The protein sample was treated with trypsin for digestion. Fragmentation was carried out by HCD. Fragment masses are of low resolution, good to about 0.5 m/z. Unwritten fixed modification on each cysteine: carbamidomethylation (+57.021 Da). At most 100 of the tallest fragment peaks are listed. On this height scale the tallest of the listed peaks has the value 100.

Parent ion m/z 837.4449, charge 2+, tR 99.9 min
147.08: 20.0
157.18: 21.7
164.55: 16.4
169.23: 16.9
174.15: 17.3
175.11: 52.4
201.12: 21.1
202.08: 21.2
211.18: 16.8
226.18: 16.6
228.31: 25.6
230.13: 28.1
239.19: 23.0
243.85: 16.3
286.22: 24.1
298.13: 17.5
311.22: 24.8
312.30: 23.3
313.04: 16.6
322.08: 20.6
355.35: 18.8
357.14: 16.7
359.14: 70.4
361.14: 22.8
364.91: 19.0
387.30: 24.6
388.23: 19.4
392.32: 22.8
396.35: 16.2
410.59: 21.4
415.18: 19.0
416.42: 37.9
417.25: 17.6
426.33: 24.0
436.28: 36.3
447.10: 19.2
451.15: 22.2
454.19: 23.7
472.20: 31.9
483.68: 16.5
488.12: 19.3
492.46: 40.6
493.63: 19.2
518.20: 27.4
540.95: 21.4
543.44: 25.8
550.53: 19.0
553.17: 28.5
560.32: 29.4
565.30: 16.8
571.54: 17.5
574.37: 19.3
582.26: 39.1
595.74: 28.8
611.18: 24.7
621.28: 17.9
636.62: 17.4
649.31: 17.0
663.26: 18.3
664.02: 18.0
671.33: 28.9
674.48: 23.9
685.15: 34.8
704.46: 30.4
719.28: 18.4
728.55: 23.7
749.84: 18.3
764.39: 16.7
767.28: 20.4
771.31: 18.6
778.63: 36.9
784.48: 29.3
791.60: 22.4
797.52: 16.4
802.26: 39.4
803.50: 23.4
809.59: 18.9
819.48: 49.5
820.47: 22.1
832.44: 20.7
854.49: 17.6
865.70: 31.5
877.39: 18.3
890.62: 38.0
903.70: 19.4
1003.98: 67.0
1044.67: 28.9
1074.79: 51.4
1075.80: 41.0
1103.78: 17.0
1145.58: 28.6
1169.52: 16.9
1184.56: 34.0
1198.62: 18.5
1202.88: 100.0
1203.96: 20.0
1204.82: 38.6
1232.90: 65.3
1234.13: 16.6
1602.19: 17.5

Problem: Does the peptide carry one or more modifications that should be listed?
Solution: Nope.

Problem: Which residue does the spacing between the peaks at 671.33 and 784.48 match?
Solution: Observed difference: 113.15. Matching residue: leucine or isoleucine (L/I). Residue mass: 113.08.

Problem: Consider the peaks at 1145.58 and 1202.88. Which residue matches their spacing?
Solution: Subtraction gives 57.30, which matches the residue mass of glycine (G) (57.02).

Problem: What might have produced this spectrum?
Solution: SGVDLGAALSVINASSGR
Est. probability: 99%

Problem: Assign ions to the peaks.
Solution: 157.18: y1-H2O; 175.11: y1; 226.18: b3-H2O; 359.14: b4; 454.19: b5-H2O; 472.20: b5; 574.37: y6-NH3; 582.26: b7-H2O; 671.33: b8; 704.46: y7; 784.48: b9; 890.62: y9; 1074.79: y11; 1075.80: y11 isotope; 1145.58: y12; 1202.88: y13; 1203.96: y13 isotope